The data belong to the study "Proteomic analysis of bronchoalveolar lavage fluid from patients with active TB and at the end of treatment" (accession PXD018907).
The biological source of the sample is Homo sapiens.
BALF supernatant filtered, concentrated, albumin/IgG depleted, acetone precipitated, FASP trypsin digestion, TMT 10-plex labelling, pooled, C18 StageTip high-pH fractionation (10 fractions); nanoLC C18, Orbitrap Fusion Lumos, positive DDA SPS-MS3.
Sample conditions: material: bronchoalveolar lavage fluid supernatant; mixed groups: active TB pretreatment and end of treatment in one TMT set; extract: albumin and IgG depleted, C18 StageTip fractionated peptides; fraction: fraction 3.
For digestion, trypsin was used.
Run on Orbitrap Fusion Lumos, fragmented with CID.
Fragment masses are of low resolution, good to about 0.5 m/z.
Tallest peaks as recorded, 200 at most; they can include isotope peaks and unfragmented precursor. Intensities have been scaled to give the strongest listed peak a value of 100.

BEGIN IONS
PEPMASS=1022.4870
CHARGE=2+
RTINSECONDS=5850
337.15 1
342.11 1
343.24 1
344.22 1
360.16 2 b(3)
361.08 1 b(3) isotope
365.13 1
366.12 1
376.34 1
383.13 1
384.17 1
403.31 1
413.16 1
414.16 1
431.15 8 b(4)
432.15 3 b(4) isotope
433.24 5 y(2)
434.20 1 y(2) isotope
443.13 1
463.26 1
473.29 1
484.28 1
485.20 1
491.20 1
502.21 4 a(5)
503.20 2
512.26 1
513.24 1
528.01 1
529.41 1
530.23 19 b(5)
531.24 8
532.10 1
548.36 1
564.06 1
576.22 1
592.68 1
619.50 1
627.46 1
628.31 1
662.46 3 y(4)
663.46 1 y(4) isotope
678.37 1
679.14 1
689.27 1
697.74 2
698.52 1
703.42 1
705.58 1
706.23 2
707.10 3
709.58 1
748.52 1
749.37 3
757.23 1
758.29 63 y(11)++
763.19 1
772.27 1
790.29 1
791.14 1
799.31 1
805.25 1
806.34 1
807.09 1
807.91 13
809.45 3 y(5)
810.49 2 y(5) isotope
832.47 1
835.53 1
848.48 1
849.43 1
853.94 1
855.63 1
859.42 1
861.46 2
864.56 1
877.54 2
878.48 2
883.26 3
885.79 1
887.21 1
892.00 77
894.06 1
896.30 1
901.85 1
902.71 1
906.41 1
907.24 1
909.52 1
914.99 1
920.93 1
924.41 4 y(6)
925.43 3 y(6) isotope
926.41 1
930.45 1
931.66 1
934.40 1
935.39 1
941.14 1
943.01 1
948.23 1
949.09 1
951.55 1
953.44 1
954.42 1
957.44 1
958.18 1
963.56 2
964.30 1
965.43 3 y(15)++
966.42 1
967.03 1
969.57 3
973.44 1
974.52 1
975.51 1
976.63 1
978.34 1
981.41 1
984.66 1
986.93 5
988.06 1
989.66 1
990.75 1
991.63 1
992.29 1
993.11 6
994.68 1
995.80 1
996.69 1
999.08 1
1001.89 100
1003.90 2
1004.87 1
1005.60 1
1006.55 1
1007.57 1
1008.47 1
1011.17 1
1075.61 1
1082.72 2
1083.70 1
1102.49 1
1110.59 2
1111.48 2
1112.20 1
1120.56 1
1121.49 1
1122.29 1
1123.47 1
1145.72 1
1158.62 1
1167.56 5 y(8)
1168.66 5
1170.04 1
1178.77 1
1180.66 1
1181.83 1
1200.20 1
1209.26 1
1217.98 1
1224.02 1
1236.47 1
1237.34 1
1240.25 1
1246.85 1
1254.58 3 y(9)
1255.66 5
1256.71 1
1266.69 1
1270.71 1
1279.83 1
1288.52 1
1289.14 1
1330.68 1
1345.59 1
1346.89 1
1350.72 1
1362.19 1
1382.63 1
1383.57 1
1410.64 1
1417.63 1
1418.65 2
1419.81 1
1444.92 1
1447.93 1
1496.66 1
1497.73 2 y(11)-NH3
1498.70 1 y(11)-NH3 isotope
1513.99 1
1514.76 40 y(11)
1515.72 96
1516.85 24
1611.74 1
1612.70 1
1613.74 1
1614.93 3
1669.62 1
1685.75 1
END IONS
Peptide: DFPAVPYSGWDFNDGK[+229.1629] [confident]
Formula: C93[13C]4H131N20[15N]O28 | Precursor mass error: +0.9 ppm | Bond coverage: 10 of 15 | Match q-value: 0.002